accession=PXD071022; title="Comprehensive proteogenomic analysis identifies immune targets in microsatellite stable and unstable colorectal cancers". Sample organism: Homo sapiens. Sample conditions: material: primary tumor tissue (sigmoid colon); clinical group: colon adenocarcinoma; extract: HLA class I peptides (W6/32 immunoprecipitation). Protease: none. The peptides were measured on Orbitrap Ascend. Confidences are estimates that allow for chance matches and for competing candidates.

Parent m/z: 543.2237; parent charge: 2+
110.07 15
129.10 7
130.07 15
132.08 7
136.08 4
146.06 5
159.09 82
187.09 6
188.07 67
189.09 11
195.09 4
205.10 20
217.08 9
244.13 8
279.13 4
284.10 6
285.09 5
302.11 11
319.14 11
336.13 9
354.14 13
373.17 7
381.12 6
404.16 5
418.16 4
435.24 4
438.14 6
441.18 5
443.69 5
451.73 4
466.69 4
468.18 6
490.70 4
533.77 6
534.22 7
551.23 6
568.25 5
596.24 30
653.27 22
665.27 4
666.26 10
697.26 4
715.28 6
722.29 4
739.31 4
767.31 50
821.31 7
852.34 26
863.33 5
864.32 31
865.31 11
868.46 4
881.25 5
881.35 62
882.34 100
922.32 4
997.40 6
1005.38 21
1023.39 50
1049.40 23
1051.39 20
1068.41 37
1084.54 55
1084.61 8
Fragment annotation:
205.10	y1 +W
319.14	y2 +N
217.08	b2 +SE
354.14	b3 +H
468.18	b5 +GG
596.24	b7 +GA
653.27	b8 +G
767.31	b9 +N
881.35	b10 +N
441.18	b10++
187.09	y1-H2O
302.11	y2-NH3
715.28	y8-NH3
852.34	y9-NH3
490.70	y10-H2O++
336.13	b3-H2O
863.33	b10-H2O
864.32	b10-NH3
189.09	a2
568.25	a7
534.22	prec-H2O++
195.09	int. HG
110.07	Imm-H
159.09	Imm-W
Interpretation: SEHGGGAGNNW - 0.99
Theoretical neutral mass: 1084.4322 Da; Intensity explained: 44%; Bonds covered: 7 of 10; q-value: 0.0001